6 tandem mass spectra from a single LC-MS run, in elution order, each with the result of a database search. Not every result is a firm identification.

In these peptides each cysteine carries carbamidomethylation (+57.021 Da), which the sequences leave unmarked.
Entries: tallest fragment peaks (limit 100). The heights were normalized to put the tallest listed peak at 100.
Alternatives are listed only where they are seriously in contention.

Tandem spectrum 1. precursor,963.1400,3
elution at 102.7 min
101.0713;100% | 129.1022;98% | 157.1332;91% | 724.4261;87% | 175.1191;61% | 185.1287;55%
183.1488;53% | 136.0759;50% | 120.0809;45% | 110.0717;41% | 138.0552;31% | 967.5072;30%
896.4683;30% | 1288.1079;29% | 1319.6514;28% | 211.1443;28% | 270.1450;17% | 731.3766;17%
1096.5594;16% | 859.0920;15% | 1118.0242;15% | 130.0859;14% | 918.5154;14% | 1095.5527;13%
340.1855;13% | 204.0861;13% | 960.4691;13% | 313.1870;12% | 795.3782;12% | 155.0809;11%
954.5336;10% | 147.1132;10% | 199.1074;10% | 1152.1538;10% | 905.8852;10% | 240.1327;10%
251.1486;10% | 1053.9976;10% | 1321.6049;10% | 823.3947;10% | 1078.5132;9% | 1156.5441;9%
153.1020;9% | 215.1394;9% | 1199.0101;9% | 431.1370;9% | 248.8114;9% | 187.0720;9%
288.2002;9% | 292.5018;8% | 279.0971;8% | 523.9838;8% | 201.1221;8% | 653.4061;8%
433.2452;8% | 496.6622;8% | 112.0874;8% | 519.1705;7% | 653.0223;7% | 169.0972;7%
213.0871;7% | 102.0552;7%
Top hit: ALQPLEEGEDEEKVSHQAGDHWLIR isolated at M+1
Confidence: 90%
Explained peaks: 175.1191 y1+ | 288.2002 y2+ | 724.4261 y5+ | 896.4683 y7+ | 967.5072 y8+ | 1095.5527 y9+ | 1319.6514 y11+ | 1118.0242 y19++ | 185.1287 b2+ | 313.1870 b3+ | 960.4691 b17++ | 157.1332 a2+ | 340.1855 internal PLE | 101.0713 imm. Q | 102.0552 imm. E | 110.0717 imm. H | 112.0874 imm. R-NH3 | 1096.5594 y9+ isotope

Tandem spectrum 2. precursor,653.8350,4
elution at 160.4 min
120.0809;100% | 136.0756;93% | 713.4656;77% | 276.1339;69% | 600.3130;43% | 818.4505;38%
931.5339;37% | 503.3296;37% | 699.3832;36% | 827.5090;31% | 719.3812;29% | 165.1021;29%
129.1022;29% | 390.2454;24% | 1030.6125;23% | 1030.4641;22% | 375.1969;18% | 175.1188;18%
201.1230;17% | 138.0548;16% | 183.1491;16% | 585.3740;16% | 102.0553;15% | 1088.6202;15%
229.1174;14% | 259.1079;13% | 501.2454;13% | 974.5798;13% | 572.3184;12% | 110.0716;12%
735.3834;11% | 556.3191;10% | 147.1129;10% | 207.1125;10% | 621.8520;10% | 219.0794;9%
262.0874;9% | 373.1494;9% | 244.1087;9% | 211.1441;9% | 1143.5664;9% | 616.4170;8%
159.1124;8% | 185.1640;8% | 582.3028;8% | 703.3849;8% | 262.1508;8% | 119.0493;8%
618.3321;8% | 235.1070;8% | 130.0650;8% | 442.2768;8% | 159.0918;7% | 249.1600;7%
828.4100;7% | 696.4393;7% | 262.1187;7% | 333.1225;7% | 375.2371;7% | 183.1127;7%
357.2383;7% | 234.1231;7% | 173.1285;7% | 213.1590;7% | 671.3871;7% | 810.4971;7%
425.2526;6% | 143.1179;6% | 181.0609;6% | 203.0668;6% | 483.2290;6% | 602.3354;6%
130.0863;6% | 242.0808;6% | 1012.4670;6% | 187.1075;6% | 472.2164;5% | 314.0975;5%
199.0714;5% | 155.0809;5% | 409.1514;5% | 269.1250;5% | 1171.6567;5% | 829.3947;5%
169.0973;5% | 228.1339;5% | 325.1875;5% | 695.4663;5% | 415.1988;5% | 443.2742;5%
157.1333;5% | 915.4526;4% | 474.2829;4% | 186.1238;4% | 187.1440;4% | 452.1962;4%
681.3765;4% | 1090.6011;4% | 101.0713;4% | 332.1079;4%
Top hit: KGWEVVESDLYAM(+15.99)NFNPIISRK
Confidence: 99%
Explained peaks: 147.1129 y1+ | 390.2454 y3+ | 503.3296 y4+ | 616.4170 y5+ | 713.4656 y6+ | 357.2383 y6++ | 827.5090 y7+ | 974.5798 y8+ | 1088.6202 y9+ | 618.3321 y10++ | 735.3834 y12++ | 186.1238 b2+ | 501.2454 b4+ | 600.3130 b5+ | 699.3832 b6+ | 915.4526 b8+ | 1143.5664 b10+ | 129.1022 y1-H2O+ | 130.0863 y1-NH3+ | 696.4393 y6-NH3+ | 1171.6567 y10-CH4SO+ | 703.3849 y12-CH4SO++ | 169.0973 b2-NH3+ | 582.3028 b5-H2O+ | 681.3765 b6-H2O+ | 1012.4670 b9-H2O+ | 572.3184 a5+ | 671.3871 a6+ | 173.1285 internal IS-CO | 183.1127 internal IS-H2O | 183.1491 internal PI-CO | 201.1230 internal IS | 203.0668 internal SD | 207.1125 internal YA-CO | 211.1441 internal PI | 219.0794 internal AM(+15.99) | 229.1174 internal EV | 234.1231 internal NF-CO | 235.1070 internal YA | 244.1087 internal GW | 262.0874 internal M(+15.99)N | 262.1187 internal NF | 314.0975 internal ESD-H2O | 325.1875 internal NPI | 332.1079 internal ESD | 333.1225 internal AM(+15.99)N | 373.1494 internal GWE | 409.1514 internal M(+15.99)NF | 415.1988 internal WEV | 472.2164 internal GWEV | 102.0553 imm. E | 120.0809 imm. F | 136.0756 imm. Y | 159.0918 imm. W

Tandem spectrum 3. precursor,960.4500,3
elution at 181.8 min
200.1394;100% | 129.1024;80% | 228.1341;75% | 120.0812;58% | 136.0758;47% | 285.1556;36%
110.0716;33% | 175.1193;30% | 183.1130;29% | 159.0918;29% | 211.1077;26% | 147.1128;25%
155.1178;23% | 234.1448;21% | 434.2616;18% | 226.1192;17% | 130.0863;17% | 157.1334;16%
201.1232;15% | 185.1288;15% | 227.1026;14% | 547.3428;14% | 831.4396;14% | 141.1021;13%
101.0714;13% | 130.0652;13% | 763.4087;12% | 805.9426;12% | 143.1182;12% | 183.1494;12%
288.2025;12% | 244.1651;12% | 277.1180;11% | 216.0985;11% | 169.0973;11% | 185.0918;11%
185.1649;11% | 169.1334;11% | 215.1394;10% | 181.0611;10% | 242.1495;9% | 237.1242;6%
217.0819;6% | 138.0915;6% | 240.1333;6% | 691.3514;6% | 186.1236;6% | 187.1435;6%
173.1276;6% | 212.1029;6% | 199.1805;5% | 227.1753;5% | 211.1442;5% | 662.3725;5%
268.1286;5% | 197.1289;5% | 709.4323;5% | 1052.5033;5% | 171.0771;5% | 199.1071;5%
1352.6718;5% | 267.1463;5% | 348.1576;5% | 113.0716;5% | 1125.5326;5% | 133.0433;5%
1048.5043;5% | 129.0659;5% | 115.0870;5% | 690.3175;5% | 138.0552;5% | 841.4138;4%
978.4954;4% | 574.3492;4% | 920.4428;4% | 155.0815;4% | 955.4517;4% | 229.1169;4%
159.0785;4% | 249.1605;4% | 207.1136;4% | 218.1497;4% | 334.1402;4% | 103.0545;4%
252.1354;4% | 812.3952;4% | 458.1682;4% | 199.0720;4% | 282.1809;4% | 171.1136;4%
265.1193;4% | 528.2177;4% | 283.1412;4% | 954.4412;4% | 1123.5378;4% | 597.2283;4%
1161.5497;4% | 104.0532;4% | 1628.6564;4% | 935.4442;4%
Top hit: NLGMTDAFELGKADFSGM(+15.99)SQTDLSLSK
Confidence: 90%
Explained peaks: 147.1128 y1+ | 234.1448 y2+ | 434.2616 y4+ | 547.3428 y5+ | 662.3725 y6+ | 1125.5326 y10+ | 228.1341 b2+ | 285.1556 b3+ | 129.1024 y1-H2O+ | 130.0863 y1-NH3+ | 1352.6718 y13-CH4SO+ | 211.1077 b2-NH3+ | 267.1463 b3-H2O+ | 268.1286 b3-NH3+ | 200.1394 a2+ | 954.4412 precursor-H2O+++ | 334.1402 internal DAF | 348.1576 internal AFE | 101.0714 imm. Q | 104.0532 imm. M | 120.0812 imm. F

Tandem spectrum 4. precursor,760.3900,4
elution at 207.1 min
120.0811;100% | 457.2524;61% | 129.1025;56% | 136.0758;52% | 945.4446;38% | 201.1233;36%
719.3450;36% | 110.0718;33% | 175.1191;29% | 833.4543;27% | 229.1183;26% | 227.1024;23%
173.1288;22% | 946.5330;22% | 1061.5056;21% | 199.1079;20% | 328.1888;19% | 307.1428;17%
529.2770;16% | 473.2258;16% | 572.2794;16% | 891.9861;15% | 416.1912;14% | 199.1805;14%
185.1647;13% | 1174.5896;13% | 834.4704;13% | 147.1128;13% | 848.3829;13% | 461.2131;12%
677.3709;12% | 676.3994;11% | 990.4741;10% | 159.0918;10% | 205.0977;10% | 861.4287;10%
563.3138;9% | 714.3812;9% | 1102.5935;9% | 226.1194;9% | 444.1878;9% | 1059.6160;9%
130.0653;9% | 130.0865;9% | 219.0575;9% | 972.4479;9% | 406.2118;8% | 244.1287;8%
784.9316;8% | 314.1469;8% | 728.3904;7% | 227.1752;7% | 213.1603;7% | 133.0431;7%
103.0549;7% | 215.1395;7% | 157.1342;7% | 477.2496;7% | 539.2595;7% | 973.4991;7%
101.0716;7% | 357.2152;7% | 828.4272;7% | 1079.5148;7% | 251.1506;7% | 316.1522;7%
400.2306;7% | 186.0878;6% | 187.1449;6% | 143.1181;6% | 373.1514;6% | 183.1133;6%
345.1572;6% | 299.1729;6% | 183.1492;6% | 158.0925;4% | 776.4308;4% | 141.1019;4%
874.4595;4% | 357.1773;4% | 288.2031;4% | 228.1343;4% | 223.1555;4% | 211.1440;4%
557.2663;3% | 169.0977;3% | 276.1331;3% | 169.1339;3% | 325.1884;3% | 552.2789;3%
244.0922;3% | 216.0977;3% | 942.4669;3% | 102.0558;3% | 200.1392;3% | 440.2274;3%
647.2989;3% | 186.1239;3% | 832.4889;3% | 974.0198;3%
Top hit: (+42.01)-LMIEMDGTENKSKFGANAILGVSLAVCK
Confidence: 90%
Explained peaks: 147.1128 y1+ | 307.1428 y2+ | 406.2118 y3+ | 477.2496 y4+ | 677.3709 y6+ | 776.4308 y7+ | 833.4543 y8+ | 946.5330 y9+ | 1059.6160 y10+ | 400.2306 b3+ | 529.2770 b4+ | 990.4741 b18++ | 129.1025 y1-H2O+ | 130.0865 y1-NH3+ | 276.1331 internal FGA | 299.1729 internal NAI | 314.1469 internal GANA | 102.0558 imm. E | 120.0811 imm. F | 133.0431 imm. C(cam)
Looks chimeric with: KDLLEDKILYSHLVDYFPEFDGPQR, 4+, precursor 760.14. Ions: 175.1191 y1+ | 244.1287 b2+ | 357.2152 b3+ | 457.2524 y4+ | 572.2794 y5+ | 719.3450 y6+ | 945.4446 y8+

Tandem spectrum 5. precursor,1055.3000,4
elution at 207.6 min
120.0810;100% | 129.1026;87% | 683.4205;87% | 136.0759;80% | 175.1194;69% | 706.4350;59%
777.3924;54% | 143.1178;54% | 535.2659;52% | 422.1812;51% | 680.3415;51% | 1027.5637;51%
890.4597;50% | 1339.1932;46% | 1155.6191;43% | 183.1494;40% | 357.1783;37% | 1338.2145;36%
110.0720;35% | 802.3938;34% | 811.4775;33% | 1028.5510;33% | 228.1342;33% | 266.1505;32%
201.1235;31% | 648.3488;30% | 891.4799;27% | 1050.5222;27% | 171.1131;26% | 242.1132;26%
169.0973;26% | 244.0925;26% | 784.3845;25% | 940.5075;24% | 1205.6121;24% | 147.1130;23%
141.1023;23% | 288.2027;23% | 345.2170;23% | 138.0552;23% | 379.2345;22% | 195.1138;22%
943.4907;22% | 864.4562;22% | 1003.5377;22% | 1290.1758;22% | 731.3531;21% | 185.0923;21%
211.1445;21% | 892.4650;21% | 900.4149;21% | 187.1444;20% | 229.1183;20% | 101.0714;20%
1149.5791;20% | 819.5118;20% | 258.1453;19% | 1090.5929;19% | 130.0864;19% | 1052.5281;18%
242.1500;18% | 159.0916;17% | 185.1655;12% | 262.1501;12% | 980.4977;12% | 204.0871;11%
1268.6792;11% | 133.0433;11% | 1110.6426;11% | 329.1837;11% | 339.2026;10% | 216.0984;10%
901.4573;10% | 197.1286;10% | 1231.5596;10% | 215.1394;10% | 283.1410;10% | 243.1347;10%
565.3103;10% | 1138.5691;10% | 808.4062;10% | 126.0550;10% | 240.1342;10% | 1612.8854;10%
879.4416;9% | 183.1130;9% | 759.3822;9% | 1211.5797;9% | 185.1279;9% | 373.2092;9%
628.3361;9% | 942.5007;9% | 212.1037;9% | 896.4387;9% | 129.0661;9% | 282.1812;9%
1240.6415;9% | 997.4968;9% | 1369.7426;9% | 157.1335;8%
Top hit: INELTGIKESDTGLAPPALWDLAADKQ(+0.98)TLQSEQPLQVAR
Confidence: 80%
Not ruled out: INELTGIKESDTGLAPPALWDLAADKQTLQSEQPLQVAR isolated at M+1 (confidence 5%)
Explained peaks for the first candidate: 175.1194 y1+ | 683.4205 y6+ | 811.4775 y7+ | 940.5075 y8+ | 1027.5637 y9+ | 1155.6191 y10+ | 1268.6792 y11+ | 1369.7426 y12+ | 942.5007 y17++ | 1149.5791 y20++ | 1290.1758 y23++ | 228.1342 b2+ | 357.1783 b3+ | 628.3361 b6+ | 1138.5691 y10-NH3+ | 329.1837 a3+ | 242.1500 internal GLA | 266.1505 internal APP | 282.1812 internal LAP | 339.2026 internal QPL | 379.2345 internal LAPP | 565.3103 internal PPALW | 680.3415 internal PPALWD | 101.0714 imm. Q | 159.0916 imm. W

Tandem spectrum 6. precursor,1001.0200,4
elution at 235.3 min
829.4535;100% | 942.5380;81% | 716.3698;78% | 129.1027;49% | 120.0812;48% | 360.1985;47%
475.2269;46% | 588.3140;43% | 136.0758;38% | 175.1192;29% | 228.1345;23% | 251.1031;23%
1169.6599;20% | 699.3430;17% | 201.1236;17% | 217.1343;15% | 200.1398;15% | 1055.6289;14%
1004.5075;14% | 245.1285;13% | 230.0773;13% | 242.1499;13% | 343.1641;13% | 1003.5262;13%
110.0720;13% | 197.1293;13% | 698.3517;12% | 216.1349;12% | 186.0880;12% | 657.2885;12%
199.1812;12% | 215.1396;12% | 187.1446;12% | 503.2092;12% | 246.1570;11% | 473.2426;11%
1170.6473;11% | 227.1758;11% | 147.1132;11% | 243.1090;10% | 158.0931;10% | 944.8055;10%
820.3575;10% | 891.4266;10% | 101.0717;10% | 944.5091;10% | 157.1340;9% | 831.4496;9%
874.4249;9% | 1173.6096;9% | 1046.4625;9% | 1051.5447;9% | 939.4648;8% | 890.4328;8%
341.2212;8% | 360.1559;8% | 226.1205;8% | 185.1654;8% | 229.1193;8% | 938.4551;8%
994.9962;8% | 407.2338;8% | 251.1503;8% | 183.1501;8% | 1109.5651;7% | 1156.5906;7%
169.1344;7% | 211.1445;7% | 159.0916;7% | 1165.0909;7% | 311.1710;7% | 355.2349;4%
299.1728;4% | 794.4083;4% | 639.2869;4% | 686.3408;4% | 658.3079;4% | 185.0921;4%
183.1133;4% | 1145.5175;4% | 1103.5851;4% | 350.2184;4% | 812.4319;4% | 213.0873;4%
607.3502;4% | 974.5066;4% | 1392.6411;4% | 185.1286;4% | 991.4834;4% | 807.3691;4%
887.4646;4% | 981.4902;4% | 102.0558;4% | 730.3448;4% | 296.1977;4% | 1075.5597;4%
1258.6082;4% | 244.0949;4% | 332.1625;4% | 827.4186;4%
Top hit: DYSKYYKTIDDLKNQILNLTTDN(+0.98)ANILLQIDNAR
Confidence: 30%
Not ruled out: DYSKYYKTIDDLKNQILN(+0.98)LTTDNANILLQIDNAR (confidence 25%); DYSKYYKTIDDLKNQILNLTTDNANILLQIDNAR isolated at M+1 (confidence 20%); DYSKYYKTIDDLKNQILNLTTDNAN(+0.98)ILLQIDNAR (confidence 20%)
Explained peaks for the first candidate: 175.1192 y1+ | 246.1570 y2+ | 360.1985 y3+ | 475.2269 y4+ | 588.3140 y5+ | 716.3698 y6+ | 829.4535 y7+ | 942.5380 y8+ | 1055.6289 y9+ | 1169.6599 y10+ | 657.2885 b5+ | 820.3575 b6+ | 1392.6411 b11+ | 874.4249 b14++ | 938.4551 b15++ | 994.9962 b16++ | 1051.5447 b17++ | 1165.0909 b19++ | 944.8055 b24+++ | 158.0931 y1-NH3+ | 698.3517 y6-H2O+ | 699.3430 y6-NH3+ | 812.4319 y7-NH3+ | 639.2869 b5-H2O+ | 1156.5906 b19-NH3++ | 251.1031 a2+ | 186.0880 internal AN | 187.1446 internal TI-CO | 197.1293 internal TI-H2O | 199.1812 internal IL-CO | 200.1398 internal LN-CO | 201.1236 internal ID-CO | 215.1396 internal TI | 216.1349 internal SK | 227.1758 internal IL | 228.1345 internal LN | 229.1193 internal ID | 230.0773 internal DN | 242.1499 internal QI | 243.1090 internal NQ | 299.1728 internal ANI | 341.2212 internal ILN | 343.1641 internal IDN | 355.2349 internal QIL | 101.0717 imm. Q | 136.0758 imm. Y

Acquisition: This one is from Homo sapiens. Digestion protease: trypsin. Tandem mass spectra were obtained by HCD.